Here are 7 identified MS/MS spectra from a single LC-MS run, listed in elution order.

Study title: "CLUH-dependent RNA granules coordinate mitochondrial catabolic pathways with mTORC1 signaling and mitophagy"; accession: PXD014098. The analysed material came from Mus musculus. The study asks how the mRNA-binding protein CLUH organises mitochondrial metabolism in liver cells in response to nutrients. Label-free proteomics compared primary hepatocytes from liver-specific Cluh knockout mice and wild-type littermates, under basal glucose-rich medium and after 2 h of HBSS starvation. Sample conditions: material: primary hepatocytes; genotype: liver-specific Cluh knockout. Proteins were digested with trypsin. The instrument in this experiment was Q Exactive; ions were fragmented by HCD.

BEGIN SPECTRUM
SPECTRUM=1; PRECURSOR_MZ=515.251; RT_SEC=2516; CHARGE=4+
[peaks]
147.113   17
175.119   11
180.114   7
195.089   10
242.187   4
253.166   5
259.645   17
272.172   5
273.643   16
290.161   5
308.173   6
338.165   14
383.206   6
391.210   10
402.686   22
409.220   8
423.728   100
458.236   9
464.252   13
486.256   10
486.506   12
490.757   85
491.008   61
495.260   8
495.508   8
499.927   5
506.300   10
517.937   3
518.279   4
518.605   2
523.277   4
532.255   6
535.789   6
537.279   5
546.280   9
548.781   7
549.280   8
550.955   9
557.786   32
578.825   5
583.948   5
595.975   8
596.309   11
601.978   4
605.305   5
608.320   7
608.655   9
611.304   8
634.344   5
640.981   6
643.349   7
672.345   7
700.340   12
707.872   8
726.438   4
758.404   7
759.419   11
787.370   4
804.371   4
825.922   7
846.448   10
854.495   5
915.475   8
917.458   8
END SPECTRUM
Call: HGLTHEELKS(+79.97)PREPGYK
ID confidence: very strong, 99%
Annotation: 423.728 y7++, 490.757 prec-H3PO4++++, 491.008 prec-H3PO4++++ iso1, 557.786 b10-H3PO4++, 402.686 b7++, 147.113 y1, 273.643 b5++, 338.165 b6++, 464.252 y4, 700.340 int. PREPGY, 195.089 b2, 846.448 y7, 391.210 b4-H2O, 546.280 b5, 458.236 y8-H3PO4++, 707.872 y12-H3PO4++, 917.458 b8, 409.220 b4, 915.475 y8-H3PO4, 643.349 y11-H3PO4++, 825.922 b15-H3PO4++, 383.206 int. PRE, 640.981 y16+++, 308.173 b3, 532.255 b13+++, 290.161 b3-H2O, 537.279 int. PREPG, 578.825 y10-H3PO4++, 804.371 b7, 242.187 int. LK, 523.277 b9++

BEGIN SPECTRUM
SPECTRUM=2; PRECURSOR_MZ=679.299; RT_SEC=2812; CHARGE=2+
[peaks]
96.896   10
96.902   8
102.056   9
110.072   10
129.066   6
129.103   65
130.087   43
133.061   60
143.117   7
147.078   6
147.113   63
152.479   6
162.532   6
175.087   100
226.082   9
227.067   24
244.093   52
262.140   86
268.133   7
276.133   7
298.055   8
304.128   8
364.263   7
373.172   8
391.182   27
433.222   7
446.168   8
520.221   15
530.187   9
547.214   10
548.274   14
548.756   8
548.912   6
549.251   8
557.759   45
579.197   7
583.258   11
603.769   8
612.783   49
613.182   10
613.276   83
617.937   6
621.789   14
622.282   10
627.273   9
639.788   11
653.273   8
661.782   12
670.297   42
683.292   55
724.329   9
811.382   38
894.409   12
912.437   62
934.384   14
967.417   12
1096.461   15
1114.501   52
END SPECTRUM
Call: DQW(+15.99)TKYEEDK
ID confidence: strong, 90%
Annotation: 262.140 y2, 613.276 y9-NH3++, 129.103 y1-H2O, 147.113 y1, 912.437 y7, 683.292 y5, 1114.501 y8, 244.093 b2, 612.783 y9-H2O++, 557.759 y8++, 130.087 y1-NH3, 670.297 prec-H2O++, 811.382 y6, 391.182 y3, 227.067 b2-NH3, 520.221 y4, 1096.461 b8, 621.789 y9++, 894.409 y7-H2O, 967.417 b7, 547.214 b4, 226.082 b2-H2O, 102.056 Imm-E, 530.187 b4-NH3, 549.251 y8-NH3++, 548.756 y8-H2O++, 373.172 y3-H2O, 446.168 b3, 304.128 int. W(+15.99)T, 276.133 int. W(+15.99)T-CO

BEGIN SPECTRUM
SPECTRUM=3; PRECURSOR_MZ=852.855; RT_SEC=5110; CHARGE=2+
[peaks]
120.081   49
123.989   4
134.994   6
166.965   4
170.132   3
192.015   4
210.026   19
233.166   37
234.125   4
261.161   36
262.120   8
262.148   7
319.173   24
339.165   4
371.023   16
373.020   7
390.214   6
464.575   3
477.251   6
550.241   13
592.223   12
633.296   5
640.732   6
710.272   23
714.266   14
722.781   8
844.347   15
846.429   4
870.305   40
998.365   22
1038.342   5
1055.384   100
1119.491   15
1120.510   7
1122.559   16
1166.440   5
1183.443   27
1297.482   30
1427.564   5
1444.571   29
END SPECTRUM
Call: LFFNQGQC(+57.02)C(+57.02)C(+57.02)AGSR
ID confidence: very strong, 99%
Annotation: 1055.384 y9, 120.081 Imm-F, 870.305 y7, 233.166 a2, 261.161 b2, 1297.482 y11, 1444.571 y12, 1183.443 y10, 319.173 y3, 710.272 y6, 998.365 y8, 844.347 prec-NH3++, 714.266 y12-NH3++, 550.241 y5, 592.223 y10++, 722.781 y12++, 262.120 int. FN, 262.148 y2, 640.732 y11-NH3++, 390.214 y4, 234.125 int. FN-CO

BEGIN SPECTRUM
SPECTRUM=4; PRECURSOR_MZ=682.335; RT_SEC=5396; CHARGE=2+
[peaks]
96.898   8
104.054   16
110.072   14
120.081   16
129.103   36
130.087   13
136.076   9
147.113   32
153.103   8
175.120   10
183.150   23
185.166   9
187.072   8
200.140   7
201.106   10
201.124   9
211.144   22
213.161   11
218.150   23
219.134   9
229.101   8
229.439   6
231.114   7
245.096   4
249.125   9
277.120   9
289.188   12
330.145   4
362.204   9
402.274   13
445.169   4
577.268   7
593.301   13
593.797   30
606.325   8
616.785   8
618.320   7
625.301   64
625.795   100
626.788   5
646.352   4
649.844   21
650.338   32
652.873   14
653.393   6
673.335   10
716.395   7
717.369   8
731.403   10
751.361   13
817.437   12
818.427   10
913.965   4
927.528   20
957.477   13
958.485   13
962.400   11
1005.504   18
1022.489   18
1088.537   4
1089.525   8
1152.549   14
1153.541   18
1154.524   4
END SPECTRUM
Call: LPMGM(+15.99)TAEN(+0.98)LAAK
ID confidence: strong, 95%
Annotation: 625.795 y12++, 129.103 y1-H2O, 650.338 prec-CH4SO++, 147.113 y1, 593.797 y12-CH4SO++, 183.150 a2, 218.150 y2, 211.144 b2, 1022.489 y10, 1153.541 y11, 104.054 Imm-M, 958.485 y10-CH4SO, 130.087 y1-NH3, 402.274 y4, 289.188 y3, 962.400 b9, 673.335 prec-H2O++, 818.427 y8, 201.124 y2-NH3, 1089.525 y11-CH4SO, 616.785 y12-H2O++, 200.140 y2-H2O, 577.268 y11++, 646.352 y6

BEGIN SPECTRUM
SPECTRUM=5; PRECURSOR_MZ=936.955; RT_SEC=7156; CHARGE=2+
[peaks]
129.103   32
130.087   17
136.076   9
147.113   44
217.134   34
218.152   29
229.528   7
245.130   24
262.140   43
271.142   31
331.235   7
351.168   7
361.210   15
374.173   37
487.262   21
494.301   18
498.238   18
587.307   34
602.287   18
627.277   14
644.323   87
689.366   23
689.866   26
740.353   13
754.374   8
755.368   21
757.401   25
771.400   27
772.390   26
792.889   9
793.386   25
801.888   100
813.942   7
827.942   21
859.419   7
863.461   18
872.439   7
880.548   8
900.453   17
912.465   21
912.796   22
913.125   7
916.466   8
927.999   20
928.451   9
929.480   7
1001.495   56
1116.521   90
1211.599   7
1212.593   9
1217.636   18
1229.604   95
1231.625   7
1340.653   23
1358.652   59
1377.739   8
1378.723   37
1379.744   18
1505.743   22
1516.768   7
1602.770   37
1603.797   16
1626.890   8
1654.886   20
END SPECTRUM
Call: VGNPFELDTQQGPQ(+0.98)VDK
ID confidence: very strong, 98%
Annotation: 801.888 y14++, 1229.604 b11, 1116.521 y10, 644.323 y6, 1358.652 y12, 1001.495 y9, 147.113 y1, 262.140 y2, 1602.770 y14, 374.173 int. PFE, 217.134 int. PF-CO, 587.307 y5, 129.103 a2, 271.142 b3, 772.390 y7, 757.401 b7, 793.386 y14-NH3++, 245.130 int. PF, 1340.653 y12-H2O, 1505.743 y13, 755.368 y7-NH3, 602.287 int. PFELD, 498.238 b5-NH3, 900.453 y8, 130.087 y1-NH3, 361.210 y3, 627.277 b6-NH3, 740.353 b7-NH3, 792.889 y14-H2O++, 1212.593 y11-NH3, 928.451 prec-NH3++, 754.374 y7-H2O, 351.168 b4-NH3, 1211.599 y11-H2O

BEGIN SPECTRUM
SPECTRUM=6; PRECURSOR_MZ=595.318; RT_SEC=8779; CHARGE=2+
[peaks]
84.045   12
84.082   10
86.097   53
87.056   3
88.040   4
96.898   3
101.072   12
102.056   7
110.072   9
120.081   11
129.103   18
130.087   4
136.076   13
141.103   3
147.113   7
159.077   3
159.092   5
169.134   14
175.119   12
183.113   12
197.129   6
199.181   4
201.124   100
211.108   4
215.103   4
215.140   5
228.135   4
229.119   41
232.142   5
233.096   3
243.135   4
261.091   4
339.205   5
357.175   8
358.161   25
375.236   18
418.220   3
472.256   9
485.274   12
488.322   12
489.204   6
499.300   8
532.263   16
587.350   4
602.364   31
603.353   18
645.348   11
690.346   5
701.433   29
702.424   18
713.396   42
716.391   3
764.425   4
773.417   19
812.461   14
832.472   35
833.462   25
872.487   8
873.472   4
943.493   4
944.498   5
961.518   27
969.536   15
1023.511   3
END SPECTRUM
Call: DLQ(+0.98)MVNISLR
ID confidence: very strong, 99%
Annotation: 201.124 a2, 86.097 Imm-L/I, 229.119 b2, 832.472 y7, 602.364 y5, 701.433 y6, 961.518 y8, 358.161 b3, 375.236 y3, 175.119 y1, 488.322 y4, 472.256 y8-H2O++, 489.204 b4, 944.498 y8-NH3, 215.140 int. LQ(+0.98)-CO, 211.108 b2-H2O, 88.040 a1, 261.091 int. Q(+0.98)M, 243.135 int. LQ(+0.98), 228.135 int. NI, 233.096 int. Q(+0.98)M-CO, 87.056 Imm-N

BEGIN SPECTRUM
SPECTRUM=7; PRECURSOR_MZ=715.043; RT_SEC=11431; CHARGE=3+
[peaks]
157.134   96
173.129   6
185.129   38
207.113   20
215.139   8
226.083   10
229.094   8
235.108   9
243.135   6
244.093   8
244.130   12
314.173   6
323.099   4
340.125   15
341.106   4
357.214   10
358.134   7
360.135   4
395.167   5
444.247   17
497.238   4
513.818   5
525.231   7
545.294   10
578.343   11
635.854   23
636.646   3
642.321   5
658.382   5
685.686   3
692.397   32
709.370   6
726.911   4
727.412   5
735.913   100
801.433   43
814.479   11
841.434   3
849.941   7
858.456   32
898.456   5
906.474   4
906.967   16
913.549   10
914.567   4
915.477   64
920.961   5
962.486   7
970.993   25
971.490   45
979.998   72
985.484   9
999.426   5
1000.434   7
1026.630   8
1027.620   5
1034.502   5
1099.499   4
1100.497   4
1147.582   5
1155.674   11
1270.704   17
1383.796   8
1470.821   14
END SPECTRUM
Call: ALENNMSLDEIVRLTSID(-18.01)K
ID confidence: strong, 90%
Annotation: 735.913 y13++, 157.134 a2, 979.998 y17++, 915.477 y16++, 971.490 y17-NH3++, 801.433 y14++, 185.129 b2, 858.456 y15++, 692.397 y12++, 970.993 y17-H2O++, 635.854 y11++, 444.247 y4, 1270.704 y11, 906.967 y16-NH3++, 340.125 int. ENN-H2O, 1470.821 y13, 244.130 y2, 578.343 y10++, 1155.674 y10, 814.479 y7, 226.083 int. EN-H2O, 357.214 y3, 913.549 y8, 545.294 y5, 215.139 int. LT, 244.093 int. EN, 229.094 int. NN, 1026.630 y9, 1383.796 y12, 358.134 int. ENN, 525.231 b5-NH3, 849.941 y15-NH3++, 243.135 int. LE, 314.173 b3, 709.370 prec-NH3+++, 658.382 y6, 513.818 y9++, 727.412 y13-H2O++ iso1, 360.135 int. NNM, 726.911 y13-H2O++, 906.474 y16-H2O++, 841.434 b15-H2O++